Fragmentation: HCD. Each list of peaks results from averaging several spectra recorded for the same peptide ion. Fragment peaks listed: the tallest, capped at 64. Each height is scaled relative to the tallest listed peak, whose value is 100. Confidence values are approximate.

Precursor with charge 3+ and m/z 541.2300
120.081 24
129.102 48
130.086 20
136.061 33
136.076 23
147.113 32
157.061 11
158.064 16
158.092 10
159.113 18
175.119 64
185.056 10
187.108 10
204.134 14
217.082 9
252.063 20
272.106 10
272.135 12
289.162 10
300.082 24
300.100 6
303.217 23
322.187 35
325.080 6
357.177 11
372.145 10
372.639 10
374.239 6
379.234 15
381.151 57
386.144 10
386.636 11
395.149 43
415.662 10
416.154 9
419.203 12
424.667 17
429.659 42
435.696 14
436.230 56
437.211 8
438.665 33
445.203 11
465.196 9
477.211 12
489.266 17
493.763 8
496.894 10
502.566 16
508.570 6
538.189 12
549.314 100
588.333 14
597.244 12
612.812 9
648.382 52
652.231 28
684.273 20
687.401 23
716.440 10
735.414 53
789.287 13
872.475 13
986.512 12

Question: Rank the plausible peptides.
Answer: S(ph)DDTHNHSVLFNR
Confidence in the match: 0.98
Alternatives: none close

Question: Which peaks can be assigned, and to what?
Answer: 175.119 y(1); 289.162 y(2); 436.230 y(3); 549.314 y(4); 648.382 y(5); 735.414 y(6); 872.475 y(7); 986.512 y(8); 493.763 y(8)^2; 612.812 y(10)^2; 158.092 y(1)-NH3; 272.135 y(2)-NH3; 419.203 y(3)-NH3; 185.056 b(2)-H3PO4; 300.082 b(3)-H3PO4; 538.189 b(5)-H3PO4; 652.231 b(6)-H3PO4; 789.287 b(7)-H3PO4; 395.149 b(7)-H3PO4^2; 438.665 b(8)-H3PO4^2; 508.570 precursor-H3PO4^3; 159.113 int. SV-CO; 187.108 int. SV; 217.082 int. DT; 120.081 Imm-F

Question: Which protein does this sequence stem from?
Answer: Xaa-Pro aminopeptidase (pepP, P15034), residues 68 to 80.

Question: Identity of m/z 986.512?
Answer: What appears at m/z 986.512 is y(8), namely the last 8 residues (NHSVLFNR), charge 1+.

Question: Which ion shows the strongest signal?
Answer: Peak m/z 549.314 -> y(4): the last 4 residues (LFNR), charge 1+.